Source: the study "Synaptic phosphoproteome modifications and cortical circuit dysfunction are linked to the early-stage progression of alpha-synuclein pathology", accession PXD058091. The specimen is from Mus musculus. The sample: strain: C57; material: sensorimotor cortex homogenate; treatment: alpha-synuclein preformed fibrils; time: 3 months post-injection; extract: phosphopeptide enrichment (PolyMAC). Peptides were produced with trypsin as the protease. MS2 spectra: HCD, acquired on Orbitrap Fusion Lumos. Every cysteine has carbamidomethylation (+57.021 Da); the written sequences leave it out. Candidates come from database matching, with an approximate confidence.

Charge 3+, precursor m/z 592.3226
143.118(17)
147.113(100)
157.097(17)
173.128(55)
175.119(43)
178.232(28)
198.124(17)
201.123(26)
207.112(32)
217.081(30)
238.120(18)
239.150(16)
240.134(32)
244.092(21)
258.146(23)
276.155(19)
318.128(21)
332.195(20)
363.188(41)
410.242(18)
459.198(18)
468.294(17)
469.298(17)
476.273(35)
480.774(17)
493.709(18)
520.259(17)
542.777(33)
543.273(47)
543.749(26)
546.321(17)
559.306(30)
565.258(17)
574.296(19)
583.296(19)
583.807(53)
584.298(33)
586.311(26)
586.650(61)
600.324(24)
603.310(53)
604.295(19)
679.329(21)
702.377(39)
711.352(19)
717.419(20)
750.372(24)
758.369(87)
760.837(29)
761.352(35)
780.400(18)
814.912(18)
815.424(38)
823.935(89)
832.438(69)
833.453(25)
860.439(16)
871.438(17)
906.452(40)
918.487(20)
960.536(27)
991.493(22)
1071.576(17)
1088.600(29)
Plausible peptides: {"KSETLQQKDQILSEK": "99%"}
Molecular formula: C75H131N21O28
Calculated mass: 1773.9472 Da
Bond coverage: 10 of 14
Neutral mass: 1773.946 Da
Marked peaks: 147.11 (y1); 276.16 (y2); 363.19 (y3); 476.27 (y4); 717.42 (y6); 832.44 (y7); 960.54 (y8); 480.77 (y8 2+); 1088.60 (y9); 823.94 (y14 2+); 559.31 (b5); 815.42 (b7); 258.15 (y2-H2O); 1071.58 (y9-NH3); 600.32 (y10-NH3 2+); 198.12 (b2-H2O); 586.31 (parent-H2O 3+); 586.65 (parent-NH3 3+); 318.13 (internal SET)